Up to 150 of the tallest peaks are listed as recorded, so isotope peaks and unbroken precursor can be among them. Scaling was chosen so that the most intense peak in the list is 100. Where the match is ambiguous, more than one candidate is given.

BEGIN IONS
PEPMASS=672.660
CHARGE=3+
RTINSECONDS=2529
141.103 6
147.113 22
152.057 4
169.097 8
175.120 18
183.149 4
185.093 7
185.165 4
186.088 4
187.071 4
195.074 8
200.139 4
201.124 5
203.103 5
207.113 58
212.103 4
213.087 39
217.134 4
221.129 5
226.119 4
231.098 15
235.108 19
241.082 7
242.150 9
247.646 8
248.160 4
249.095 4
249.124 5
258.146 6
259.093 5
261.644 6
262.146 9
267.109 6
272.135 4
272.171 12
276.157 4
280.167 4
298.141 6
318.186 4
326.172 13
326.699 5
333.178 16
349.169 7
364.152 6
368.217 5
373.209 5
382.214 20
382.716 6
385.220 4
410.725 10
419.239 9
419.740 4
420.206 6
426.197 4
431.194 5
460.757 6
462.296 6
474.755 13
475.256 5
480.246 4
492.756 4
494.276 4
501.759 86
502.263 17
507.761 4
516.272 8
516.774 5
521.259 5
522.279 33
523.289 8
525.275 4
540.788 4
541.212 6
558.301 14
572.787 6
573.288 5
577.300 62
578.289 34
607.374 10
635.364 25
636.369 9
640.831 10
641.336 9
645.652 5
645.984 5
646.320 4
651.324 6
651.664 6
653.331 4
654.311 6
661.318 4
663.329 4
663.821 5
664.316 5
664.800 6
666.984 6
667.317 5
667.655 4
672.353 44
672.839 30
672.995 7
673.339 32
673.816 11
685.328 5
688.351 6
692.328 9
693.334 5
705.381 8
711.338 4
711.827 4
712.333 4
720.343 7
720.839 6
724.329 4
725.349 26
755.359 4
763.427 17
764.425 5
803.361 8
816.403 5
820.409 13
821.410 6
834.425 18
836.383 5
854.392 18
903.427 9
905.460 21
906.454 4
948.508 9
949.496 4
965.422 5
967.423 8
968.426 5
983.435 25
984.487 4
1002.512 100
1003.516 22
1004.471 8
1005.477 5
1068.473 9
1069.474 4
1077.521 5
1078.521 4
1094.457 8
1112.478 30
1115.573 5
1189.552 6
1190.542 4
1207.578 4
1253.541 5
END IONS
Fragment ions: 147.113 y1+ +K; 276.157 y2+ +E; 333.178 y3+ +G; 480.246 y4+ +F; 577.300 y5+ +P; 692.328 y6+ +D; 967.423 y8+ +M[+15.9949]Q; 1068.473 y9+ +T; 1253.541 y11+ +GQ; 272.135 b2+ +DR; 385.220 b3+ +L; 522.279 b4+ +H; 261.644 b4++; 635.364 b5+ +L; 318.186 b5++; 763.427 b6+ +Q; 382.214 b6++; 410.725 b7++ +G; 948.508 b8+ +Q; 474.755 b8++; 525.275 b9++ +T; 720.343 b12++ +M[+15.9949]QD; 258.146 y2-H2O+; 803.361 y7-NH3+; 903.427 y8-CH4SO+; 1004.471 y9-CH4SO+; 1189.552 y11-CH4SO+; 373.209 b6-H2O++; 516.272 b9-H2O++; 654.311 b11-NH3++; 711.338 b12-H2O++; 711.827 b12-NH3++; 651.324 precursor-CH4SO+++; 666.984 precursor-NH3+++; 431.194 int(PFGE); 382.716 b6++ isotope; 475.256 b8++ isotope; 516.774 b9-H2O++ isotope; 636.369 b5+ isotope; 651.664 precursor-CH4SO+++ isotope; 667.317 precursor-NH3+++ isotope; 667.655 precursor-NH3+++ 2nd isotope; 693.334 y6+ isotope; 712.333 b12-NH3++ isotope; 720.839 b12++ isotope; 764.425 b6+ isotope; 968.426 y8+ isotope; 1005.477 y9-CH4SO+ isotope; 1069.474 y9+ isotope
Best candidate: DRLHLQGQTM[+15.9949]QDPFGEK
Probability correct: 0.99
Formula: C85H134N26O29S; Explained intensity: 28%; Bonds covered: 14 of 16; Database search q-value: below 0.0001; From protein: Ubiquitin-conjugating enzyme E2 Z (UBE2Z, Q9H832); Position in protein: 288-304; Taxon: Homo sapiens; Precursor neutral mass: 2014.958 Da; Order taken from the database: D1-R2, M10-Q11
Likely also present: ETLPAEQDLTTK, 2+, precursor 673.35. Ions: 231.098 b2+; 248.160 y2+; 462.296 y4+; 705.381 y6+; 834.425 y7+; 905.460 y8+; 1002.512 y9+

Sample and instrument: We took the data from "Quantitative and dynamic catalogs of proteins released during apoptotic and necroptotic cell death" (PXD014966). Organism of origin: Homo sapiens. Experimental condition: treatment: vehicle (DMSO); time: 7 h; method: label-free. The enzyme used for digestion was trypsin. Peptide fragmentation: HCD.